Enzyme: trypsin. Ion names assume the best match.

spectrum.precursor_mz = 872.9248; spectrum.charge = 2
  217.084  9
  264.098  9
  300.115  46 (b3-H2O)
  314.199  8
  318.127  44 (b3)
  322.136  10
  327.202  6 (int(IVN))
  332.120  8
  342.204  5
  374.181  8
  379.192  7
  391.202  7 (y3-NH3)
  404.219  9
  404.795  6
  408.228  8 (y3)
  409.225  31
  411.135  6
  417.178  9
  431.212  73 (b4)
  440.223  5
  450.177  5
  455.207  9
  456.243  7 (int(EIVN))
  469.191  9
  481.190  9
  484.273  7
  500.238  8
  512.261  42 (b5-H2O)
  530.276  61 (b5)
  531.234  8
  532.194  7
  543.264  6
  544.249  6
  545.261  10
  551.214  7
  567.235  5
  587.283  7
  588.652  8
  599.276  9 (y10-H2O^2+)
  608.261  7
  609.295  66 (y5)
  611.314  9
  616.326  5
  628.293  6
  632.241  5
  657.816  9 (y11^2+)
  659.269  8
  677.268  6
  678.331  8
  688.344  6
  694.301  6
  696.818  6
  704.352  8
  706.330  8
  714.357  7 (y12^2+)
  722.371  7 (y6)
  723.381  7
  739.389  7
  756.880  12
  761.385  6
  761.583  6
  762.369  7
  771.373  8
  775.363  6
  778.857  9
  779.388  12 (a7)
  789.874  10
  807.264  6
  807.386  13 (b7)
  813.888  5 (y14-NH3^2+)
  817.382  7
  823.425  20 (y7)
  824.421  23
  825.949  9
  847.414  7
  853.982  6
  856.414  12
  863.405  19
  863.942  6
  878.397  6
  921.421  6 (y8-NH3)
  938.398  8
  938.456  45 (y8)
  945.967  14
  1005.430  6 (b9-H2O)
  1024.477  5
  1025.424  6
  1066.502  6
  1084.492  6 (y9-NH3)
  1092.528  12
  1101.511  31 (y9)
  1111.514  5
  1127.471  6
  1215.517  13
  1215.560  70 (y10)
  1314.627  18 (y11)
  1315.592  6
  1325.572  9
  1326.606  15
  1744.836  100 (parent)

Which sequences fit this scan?
TSEIVNYDTISNFNK
Assignment confidence: 99%

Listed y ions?
y3, y5, y6, y7, y8, y9, y10, y11 and y12.

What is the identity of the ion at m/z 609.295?
m/z 609.295 is y5: the last 5 residues (SNFNK), charge 1+.

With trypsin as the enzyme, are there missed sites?
No missed cleavages.

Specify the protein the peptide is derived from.
AP2 domain transcription factor, putative (PBANKA_0909600, A0A509APM3), residues 605 to 619.